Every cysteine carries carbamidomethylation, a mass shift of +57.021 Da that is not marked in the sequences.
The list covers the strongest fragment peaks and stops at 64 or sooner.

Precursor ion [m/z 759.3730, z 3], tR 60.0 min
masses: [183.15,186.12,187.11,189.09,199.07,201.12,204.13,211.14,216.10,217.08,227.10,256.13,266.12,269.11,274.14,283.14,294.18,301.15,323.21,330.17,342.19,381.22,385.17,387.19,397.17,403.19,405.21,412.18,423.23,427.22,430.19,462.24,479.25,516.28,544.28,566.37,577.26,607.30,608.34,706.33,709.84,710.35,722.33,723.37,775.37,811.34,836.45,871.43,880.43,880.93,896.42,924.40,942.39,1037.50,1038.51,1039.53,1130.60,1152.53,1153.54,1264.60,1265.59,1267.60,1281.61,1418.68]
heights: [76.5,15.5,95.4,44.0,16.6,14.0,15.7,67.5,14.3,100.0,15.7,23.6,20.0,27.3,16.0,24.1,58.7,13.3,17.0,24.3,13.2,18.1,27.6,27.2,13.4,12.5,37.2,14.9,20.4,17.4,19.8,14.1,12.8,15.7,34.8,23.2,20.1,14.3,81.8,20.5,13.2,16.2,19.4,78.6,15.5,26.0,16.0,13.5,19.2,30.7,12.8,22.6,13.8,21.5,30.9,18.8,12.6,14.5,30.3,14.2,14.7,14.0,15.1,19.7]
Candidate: SVSELPIM(ox)HQDWLN(deam)GKEFK as its M+1 isotope
Chance of being right: 65%
Competing matches: SVSELPIMHQ(deam)DW(ox)LN(deam)GKEFK (confidence 20%)
Observed mass: 2275.097 Da (M+1 peak)
Fragment matches (first sequence):
b2 187.11
b3-18 256.13
b3 274.14
y2 294.18
int. N(deam)GK 301.15
int. SEL 330.17
b4-18 385.17
b4 403.19
y3-18 405.21
y3 423.23
int. SELP 427.22
int. N(deam)GKE 430.19
int. GKEF 462.24
y5 608.34
y6 723.37
y12^2+ 775.37
y7 836.45
y14-18^2+ 871.43
y14^2+ 880.43
y14^2+ 13C 880.93

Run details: Enzymatic digestion was performed using trypsin. The instrument in this experiment was Q Exactive; ions were fragmented by HCD.